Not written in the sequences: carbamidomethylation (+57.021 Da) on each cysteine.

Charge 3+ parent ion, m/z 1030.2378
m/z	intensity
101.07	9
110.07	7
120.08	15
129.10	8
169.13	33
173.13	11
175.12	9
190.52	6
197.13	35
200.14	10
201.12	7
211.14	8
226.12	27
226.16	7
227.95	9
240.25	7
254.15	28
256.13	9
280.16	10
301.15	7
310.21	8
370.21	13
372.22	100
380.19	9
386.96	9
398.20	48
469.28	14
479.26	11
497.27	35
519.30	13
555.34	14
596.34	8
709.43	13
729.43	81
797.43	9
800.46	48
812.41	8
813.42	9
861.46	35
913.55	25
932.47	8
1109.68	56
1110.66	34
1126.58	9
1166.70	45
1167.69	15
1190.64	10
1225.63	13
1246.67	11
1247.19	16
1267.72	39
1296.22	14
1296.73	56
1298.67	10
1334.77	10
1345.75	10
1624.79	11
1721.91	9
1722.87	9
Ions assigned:
- 372.22: y3 +PQK
- 519.30: y4 +F
- 729.43: y6 +PL
- 800.46: y7 +A
- 913.55: y8 +I
- 1109.68: y10 +PV
- 555.34: y10++
- 1166.70: y11 +G
- 1267.72: y12 +T
- 1296.22: y23++
- 1345.75: y24++ +V
- 398.20: b5
- 497.27: b6 +V
- 596.34: b7 +V
- 709.43: b8 +L
- 1334.77: b13
- 1721.91: b16 +EEE
- 861.46: b16++
- 129.10: y1-H2O
- 380.19: b5-H2O
- 479.26: b6-H2O
- 370.21: a5
- 469.28: a6
- 169.13: int(PV-CO)
- 173.13: int(VT-CO)
- 197.13: int(PV)
- 201.12: int(VT)
- 211.14: int(PL)
- 226.12: int(PQ)
- 254.15: int(GPV)
- 256.13: int(TGP)
- 310.21: int(PVI)
- 101.07: immonium Q
- 120.08: immonium F
- 1296.73: y23++ isotope
Rank 1: SGGPVVVLVQLEREEEVTGPVIAPLFPQK isolated at M+1
Confidence: 0.80
Neutral mass: 3087.692 Da (M+1 peak)

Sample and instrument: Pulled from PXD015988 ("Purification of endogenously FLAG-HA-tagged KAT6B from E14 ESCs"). Sampled organism(s): Mus musculus. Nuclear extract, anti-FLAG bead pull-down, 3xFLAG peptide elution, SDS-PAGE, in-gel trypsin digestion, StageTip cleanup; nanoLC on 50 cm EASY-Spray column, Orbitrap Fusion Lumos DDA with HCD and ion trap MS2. Experimental condition: strain: E14 embryonic stem cells; material: nuclear extract; genotype: endogenous N-terminal FLAG-HA-tagged Kat6b; treatment: FLAG affinity purification, bait KAT6B; extract: anti-FLAG pull-down eluate, in-gel trypsin digest. The peptides come from proteins digested with trypsin. Fragment spectra were generated by HCD and measured on Orbitrap Fusion Lumos.